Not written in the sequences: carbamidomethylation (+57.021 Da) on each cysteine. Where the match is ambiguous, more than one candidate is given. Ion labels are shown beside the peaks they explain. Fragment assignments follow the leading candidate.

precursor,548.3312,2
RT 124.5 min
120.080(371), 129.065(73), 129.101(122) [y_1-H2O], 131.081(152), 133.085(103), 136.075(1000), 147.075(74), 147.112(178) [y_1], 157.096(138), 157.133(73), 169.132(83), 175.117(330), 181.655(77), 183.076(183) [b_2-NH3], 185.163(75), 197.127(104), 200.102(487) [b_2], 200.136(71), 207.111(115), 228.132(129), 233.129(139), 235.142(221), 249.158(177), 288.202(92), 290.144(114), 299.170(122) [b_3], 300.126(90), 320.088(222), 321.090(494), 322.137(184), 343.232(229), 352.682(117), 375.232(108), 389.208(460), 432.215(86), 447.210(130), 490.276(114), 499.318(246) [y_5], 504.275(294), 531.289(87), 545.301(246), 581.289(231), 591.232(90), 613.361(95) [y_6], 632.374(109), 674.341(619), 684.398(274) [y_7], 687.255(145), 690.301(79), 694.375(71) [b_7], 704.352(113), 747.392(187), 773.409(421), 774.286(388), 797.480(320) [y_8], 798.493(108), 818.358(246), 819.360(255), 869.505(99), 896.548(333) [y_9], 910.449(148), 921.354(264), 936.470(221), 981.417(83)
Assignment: AQVIANPVGVK - 0.99
Modifications: none; Elemental formula: C49H86N14O14; Calculated monoisotopic mass: 1094.6448 Da; Bond coverage: 7 of 10; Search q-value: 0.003; Protein match: Phospho-2-dehydro-3-deoxyheptonate aldolase AroG (aroG, O53512); Position in protein: 296-306; Organism: Mycobacterium tuberculosis; Measured neutral mass: 1094.648 Da; Specificity: one end was not made by the enzyme; Stretches of unproven order: A1-Q2, V8-V10

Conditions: The sample was prepared from Mycobacterium tuberculosis H37Rv. Enzymatic digestion was performed using trypsin. The measurements were made on Orbitrap Eclipse.